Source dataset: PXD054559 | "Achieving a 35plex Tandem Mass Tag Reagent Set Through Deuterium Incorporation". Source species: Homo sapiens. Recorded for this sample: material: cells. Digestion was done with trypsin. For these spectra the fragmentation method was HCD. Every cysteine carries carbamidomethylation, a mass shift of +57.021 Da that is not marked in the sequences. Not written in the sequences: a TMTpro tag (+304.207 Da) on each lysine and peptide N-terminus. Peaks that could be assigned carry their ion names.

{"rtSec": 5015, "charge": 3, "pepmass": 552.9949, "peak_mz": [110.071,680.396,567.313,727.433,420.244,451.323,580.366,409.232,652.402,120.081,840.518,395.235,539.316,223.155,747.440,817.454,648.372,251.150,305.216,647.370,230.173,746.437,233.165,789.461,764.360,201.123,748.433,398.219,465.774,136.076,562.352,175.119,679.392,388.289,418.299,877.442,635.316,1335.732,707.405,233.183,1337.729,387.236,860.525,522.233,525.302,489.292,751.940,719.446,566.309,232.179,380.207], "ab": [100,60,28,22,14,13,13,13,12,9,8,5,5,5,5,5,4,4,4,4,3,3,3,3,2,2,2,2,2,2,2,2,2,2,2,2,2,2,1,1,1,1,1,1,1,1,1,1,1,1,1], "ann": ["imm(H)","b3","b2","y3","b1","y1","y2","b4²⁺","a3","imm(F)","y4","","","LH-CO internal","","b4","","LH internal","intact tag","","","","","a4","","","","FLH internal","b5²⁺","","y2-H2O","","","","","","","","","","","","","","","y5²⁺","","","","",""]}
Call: DFLHLFEK, 0.99
Formula: C67[13C]14H123N13[15N]4O19
Calculated monoisotopic mass: 1655.9532 Da
Error: +5.8 ppm
Matched intensity: 83%
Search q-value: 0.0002
Protein: GTP-binding protein 10 (GTPBP10, A4D1E9)
Position in protein: 301-308
Species: Homo sapiens
Observed mass: 1655.963 Da
Stretches of unproven order: none